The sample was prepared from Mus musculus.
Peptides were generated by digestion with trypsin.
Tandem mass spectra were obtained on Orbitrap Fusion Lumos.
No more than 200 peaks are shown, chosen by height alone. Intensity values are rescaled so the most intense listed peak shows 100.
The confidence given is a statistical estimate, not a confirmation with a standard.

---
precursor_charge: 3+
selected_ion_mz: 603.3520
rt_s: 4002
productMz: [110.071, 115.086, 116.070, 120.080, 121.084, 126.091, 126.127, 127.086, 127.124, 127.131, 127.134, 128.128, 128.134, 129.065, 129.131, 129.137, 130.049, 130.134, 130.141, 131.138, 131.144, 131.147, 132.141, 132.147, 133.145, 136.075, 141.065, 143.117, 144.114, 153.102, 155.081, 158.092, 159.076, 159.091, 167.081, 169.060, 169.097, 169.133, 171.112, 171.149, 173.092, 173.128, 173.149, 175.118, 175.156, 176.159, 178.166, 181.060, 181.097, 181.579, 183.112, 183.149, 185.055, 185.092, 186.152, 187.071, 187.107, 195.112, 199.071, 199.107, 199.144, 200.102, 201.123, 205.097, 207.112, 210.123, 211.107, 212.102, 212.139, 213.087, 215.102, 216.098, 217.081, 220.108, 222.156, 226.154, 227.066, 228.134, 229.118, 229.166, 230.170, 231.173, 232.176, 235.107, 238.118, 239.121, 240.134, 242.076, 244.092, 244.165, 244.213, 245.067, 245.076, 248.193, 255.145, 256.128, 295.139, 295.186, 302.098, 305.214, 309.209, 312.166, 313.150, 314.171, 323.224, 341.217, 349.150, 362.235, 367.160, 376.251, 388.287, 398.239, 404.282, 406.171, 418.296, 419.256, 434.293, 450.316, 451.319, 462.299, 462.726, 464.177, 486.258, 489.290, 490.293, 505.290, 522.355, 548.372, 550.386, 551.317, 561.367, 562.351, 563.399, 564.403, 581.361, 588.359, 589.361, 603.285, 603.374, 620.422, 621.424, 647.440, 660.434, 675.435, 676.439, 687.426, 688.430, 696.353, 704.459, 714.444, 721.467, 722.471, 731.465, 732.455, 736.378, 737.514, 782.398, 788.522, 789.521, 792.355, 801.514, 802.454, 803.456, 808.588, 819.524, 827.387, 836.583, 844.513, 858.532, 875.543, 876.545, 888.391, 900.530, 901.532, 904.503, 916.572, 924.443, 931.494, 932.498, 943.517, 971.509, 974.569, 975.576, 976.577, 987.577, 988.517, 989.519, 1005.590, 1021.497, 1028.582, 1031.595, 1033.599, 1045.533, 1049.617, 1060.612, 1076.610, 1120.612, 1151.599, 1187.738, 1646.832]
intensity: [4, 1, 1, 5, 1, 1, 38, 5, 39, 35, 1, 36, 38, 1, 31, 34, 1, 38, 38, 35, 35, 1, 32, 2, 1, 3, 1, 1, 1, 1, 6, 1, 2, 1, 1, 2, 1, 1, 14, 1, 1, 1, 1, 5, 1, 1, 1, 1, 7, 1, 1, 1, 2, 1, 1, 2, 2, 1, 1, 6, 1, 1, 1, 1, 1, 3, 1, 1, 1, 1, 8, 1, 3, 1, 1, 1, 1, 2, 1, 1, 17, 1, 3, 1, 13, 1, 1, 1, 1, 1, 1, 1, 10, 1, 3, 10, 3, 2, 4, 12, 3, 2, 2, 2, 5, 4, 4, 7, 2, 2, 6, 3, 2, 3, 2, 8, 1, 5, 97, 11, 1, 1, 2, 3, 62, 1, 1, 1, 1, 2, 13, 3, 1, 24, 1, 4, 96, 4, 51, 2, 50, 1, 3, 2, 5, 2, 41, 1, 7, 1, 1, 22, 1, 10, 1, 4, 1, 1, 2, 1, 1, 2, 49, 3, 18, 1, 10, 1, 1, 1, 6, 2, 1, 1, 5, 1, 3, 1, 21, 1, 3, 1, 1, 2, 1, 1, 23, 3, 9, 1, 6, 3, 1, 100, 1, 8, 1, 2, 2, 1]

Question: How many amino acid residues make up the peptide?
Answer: 13 residues long.

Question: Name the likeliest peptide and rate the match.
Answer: [+304.2071]-GGAVVDEGPTGIK[+304.2071]
Confidence: almost certain, 99%

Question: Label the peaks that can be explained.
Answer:
| m/z | ion |
|---|---|
| 451.319 | y1 |
| 589.361 | b4 |
| 490.293 | b3 |
| 621.424 | y3 |
| 803.456 | b6 |
| 688.430 | b5 |
| 127.124 | reporter ion |
| 126.127 | reporter ion |
| 130.141 | reporter ion |
| 130.134 | reporter ion |
| 128.134 | reporter ion |
| 128.128 | reporter ion |
| 131.138 | reporter ion |
| 127.131 | reporter ion |
| 131.144 | reporter ion |
| 129.137 | reporter ion |
| 132.141 | reporter ion |
| 129.131 | reporter ion |
| 564.403 | y2 |
| 989.519 | b8 |
| 722.471 | y4 |
| 932.498 | b7 |
| 819.524 | y5 |
| 171.112 | int AV |
| 561.367 | a4 |
| 238.118 | int GPT-H2O |
| 305.214 | cleaved tag |
| 462.299 | a3 |
| 245.076 | int DE |
| 256.128 | int GPT |
| 419.256 | b2 |
| 215.102 | int VD |
| 704.459 | y4-H2O |
| 181.097 | int PT-H2O |
| 362.235 | b1 |
| 876.545 | y6 |
| 199.107 | int PT |
| 155.081 | int GP |
| 127.086 | int GP-CO |
| 904.503 | a7 |
| 302.098 | int DEG |
| 660.434 | a5 |
| 971.509 | b8-H2O |
| 1005.590 | y7 |
| 217.081 | int DE-CO |
| 228.134 | int GAV |
| 187.071 | int EG |
| 314.171 | int VVD |
| 313.150 | int GPTG |
| 169.060 | int EG-H2O |
| 159.076 | int TG |
| 132.147 | reporter ion |
| 187.107 | int VD-CO |
| 133.145 | reporter ion |
| 143.117 | int AV-CO |
| 801.514 | y5-H2O |
| 434.293 | y1-NH3 |
| 987.577 | y7-H2O |
| 141.065 | int TG-H2O |
| 227.066 | int DE-H2O |
| 129.065 | int GA |
| 127.134 | reporter ion |
| 131.147 | reporter ion |
| 858.532 | y6-H2O |
| 199.144 | int VV |
| 1120.612 | y8 |
| 239.121 | int GPT-H2O iso1 |
| 171.149 | int VV-CO |